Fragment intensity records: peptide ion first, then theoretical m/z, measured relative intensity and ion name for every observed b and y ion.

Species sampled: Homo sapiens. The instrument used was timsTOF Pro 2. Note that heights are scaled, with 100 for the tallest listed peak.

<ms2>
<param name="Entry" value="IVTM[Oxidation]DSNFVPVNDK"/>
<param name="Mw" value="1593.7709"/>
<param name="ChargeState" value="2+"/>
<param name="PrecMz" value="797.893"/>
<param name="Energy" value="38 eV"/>
<moz>461.243 572.304 663.302 671.372 777.345 818.441 924.413 932.484 1019.516 1023.482 1134.543 1219.603 1333.646 1382.626</moz>
<abundance>33 100 7 29 29 29 26 34 32 25 18 28 12 7</abundance>
<assignment>"b4" "y5" "b6" "y6" "b7" "y7" "b8" "y8" "y9" "b9" "y10" "b11" "b12" "y12"</assignment>
</ms2>

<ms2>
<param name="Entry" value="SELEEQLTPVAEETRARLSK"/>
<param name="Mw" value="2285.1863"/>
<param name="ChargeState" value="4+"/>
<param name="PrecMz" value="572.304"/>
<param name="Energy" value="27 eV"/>
<moz>459.209 580.823 588.251 630.357 678.883 716.310 729.407 785.949 829.394</moz>
<abundance>96 79 49 97 93 64 100 94 34</abundance>
<assignment>"b4" "y10(2+)" "b5" "y11(2+)" "y12(2+)" "b6" "y13(2+)" "y14(2+)" "b7"</assignment>
</ms2>

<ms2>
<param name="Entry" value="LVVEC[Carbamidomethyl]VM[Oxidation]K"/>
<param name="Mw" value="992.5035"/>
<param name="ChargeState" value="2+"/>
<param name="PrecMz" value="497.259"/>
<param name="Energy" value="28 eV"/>
<moz>213.160 294.148 393.217 441.271 553.247 601.301 682.290 700.370 781.358 880.427</moz>
<abundance>40 27 24 17 50 20 52 8 100 44</abundance>
<assignment>"b2" "y2" "y3" "b4" "y4" "b5" "y5" "b6" "y6" "y7"</assignment>
</ms2>

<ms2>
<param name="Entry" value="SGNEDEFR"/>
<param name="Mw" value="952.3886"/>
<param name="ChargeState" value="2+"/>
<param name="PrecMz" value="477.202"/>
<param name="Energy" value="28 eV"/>
<moz>322.187 388.146 451.230 566.257 695.299 809.342 866.364</moz>
<abundance>10 33 75 100 52 58 47</abundance>
<assignment>"y2" "b4" "y3" "y4" "y5" "y6" "y7"</assignment>
</ms2>

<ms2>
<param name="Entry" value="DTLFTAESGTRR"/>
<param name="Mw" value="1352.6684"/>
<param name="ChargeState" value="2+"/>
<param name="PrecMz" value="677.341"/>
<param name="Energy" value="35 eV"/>
<moz>330.166 477.234 576.321 578.282 705.364 776.401 877.449 922.415 1024.517 1179.564</moz>
<abundance>41 57 46 100 45 60 23 22 70 11</abundance>
<assignment>"b3" "b4" "y5" "b5" "y6" "y7" "y8" "b9" "y9" "b11"</assignment>
</ms2>

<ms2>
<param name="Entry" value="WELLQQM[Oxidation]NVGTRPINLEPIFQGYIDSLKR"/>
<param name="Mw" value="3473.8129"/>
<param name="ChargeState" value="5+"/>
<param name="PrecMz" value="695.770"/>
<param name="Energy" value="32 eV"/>
<moz>316.129 429.213 503.330 542.297 613.830 718.898 898.959 951.526 955.501 1002.052 1059.493 1079.584 1226.653</moz>
<abundance>44 48 23 27 75 66 96 41 100 32 47 78 34</abundance>
<assignment>"b2" "b3" "y4" "b4" "y10(2+)" "y12(2+)" "b15(2+)" "y8" "b16(2+)" "y17(2+)" "b8" "y9" "y10"</assignment>
</ms2>

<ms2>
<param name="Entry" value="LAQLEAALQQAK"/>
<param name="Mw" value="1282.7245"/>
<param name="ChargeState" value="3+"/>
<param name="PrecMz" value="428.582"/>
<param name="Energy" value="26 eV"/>
<moz>313.187 346.208 426.271 474.267 555.314 587.351 626.351 658.388 729.425 858.468 971.552</moz>
<abundance>35 42 51 58 39 100 48 58 45 40 24</abundance>
<assignment>"b3" "y3" "b4" "y4" "b5" "y5" "b6" "y6" "y7" "y8" "y9"</assignment>
</ms2>

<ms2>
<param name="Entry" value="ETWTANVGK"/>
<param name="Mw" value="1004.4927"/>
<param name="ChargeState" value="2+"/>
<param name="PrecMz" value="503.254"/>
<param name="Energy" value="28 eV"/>
<moz>204.134 231.098 303.203 417.246 488.283 589.330 775.410 876.457</moz>
<abundance>29 41 34 39 51 87 100 19</abundance>
<assignment>"y2" "b2" "y3" "y4" "y5" "y6" "y7" "y8"</assignment>
</ms2>

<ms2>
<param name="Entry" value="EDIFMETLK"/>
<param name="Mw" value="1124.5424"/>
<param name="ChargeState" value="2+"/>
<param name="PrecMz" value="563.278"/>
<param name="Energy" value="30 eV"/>
<moz>245.077 260.197 358.161 361.245 490.287 505.229 621.328 636.270 768.396 866.360 881.480 979.444 996.507</moz>
<abundance>7 2 8 12 20 7 49 6 100 1 18 3 11</abundance>
<assignment>"b2" "y2" "b3" "y3" "y4" "b4" "y5" "b5" "y6" "b7" "y7" "b8" "y8"</assignment>
</ms2>

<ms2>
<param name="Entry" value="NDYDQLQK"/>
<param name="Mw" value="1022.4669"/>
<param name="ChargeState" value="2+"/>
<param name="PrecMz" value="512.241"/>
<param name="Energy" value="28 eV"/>
<moz>230.077 388.255 393.140 508.167 516.314 631.341 636.226 749.310 794.404 909.431</moz>
<abundance>48 35 20 36 64 100 33 36 100 70</abundance>
<assignment>"b2" "y3" "b3" "b4" "y4" "y5" "b5" "b6" "y6" "y7"</assignment>
</ms2>

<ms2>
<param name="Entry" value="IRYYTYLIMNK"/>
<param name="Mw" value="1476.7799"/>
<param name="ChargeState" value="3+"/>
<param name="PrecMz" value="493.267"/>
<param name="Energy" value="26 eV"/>
<moz>261.156 392.196 430.719 433.256 505.280 596.319 618.364 697.367 781.428 860.430 882.475 973.514</moz>
<abundance>46 86 32 31 97 32 99 100 40 63 35 50</abundance>
<assignment>"y2" "y3" "b6(2+)" "b3" "y4" "b4" "y5" "b5" "y6" "b6" "y7" "b7"</assignment>
</ms2>

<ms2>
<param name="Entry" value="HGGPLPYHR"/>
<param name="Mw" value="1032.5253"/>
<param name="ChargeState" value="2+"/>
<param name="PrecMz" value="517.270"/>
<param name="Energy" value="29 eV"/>
<moz>252.109 312.178 349.162 462.246 475.241 559.299 572.294 685.378 722.362 782.431 839.452 859.421 896.474</moz>
<abundance>18 18 19 27 21 13 61 24 26 41 98 23 100</abundance>
<assignment>"b3" "y2" "b4" "b5" "y3" "b6" "y4" "y5" "b7" "y6" "y7" "b8" "y8"</assignment>
</ms2>